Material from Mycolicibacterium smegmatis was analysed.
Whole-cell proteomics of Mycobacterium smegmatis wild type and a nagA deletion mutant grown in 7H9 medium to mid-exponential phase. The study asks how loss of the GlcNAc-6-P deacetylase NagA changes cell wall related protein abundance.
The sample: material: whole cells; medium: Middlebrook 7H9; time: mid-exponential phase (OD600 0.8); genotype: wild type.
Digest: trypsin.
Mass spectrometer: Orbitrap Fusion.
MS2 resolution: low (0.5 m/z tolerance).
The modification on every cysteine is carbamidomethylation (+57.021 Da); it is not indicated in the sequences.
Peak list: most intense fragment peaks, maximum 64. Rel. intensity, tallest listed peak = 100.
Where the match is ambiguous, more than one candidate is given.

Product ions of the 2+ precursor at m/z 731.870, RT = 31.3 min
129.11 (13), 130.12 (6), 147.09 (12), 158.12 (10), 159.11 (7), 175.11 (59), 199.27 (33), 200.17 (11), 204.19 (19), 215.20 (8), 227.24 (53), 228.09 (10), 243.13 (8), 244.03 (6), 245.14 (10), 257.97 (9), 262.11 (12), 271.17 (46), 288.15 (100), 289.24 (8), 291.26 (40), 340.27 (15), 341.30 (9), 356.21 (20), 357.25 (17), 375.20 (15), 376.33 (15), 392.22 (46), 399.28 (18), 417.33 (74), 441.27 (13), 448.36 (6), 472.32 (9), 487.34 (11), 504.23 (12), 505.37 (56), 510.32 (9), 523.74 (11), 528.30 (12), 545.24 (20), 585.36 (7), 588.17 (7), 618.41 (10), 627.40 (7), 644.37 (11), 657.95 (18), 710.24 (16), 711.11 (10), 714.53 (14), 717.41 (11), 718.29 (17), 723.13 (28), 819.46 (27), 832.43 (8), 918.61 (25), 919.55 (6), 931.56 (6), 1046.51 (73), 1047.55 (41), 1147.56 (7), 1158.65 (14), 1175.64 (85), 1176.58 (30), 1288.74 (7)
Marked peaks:
| m/z | ion |
|---|---|
| 175.11 | y1 +R |
| 417.33 | y3 +EL |
| 718.29 | y6 +SVD |
| 819.46 | y7 +T |
| 918.61 | y8 +V |
| 1047.55 | y9 +E |
| 1175.64 | y10 +Q |
| 545.24 | b4 |
| 644.37 | b5 +V |
| 832.43 | b7 +TS |
| 931.56 | b8 +V |
| 1046.51 | b9 +D |
| 523.74 | b9 2+ |
| 1288.74 | b11 +EL |
| 158.12 | y1-NH3 |
| 271.17 | b2-NH3 |
| 528.30 | b4-NH3 |
| 627.40 | b5-NH3 |
| 717.41 | a6 |
| 1147.56 | a10 |
| 288.15 | b2 or y2 |
| 399.28 | y3-H2O or b3-NH3 |
| 1158.65 | y10-NH3 or b10-NH3 |
| 723.13 | parent-H2O 2+ |
| 919.55 | y8 M+1 |
| 1176.58 | y10 M+1 |
Proposed peptides:
- MRQEVTSVDELR, 99%
Elemental formula: C59H103N19O22S | Calculated monoisotopic mass: 1461.7246 Da | Matched intensity: 56% | Organism: Mycolicibacterium smegmatis | Order taken from the database: M1-R2, E10-L11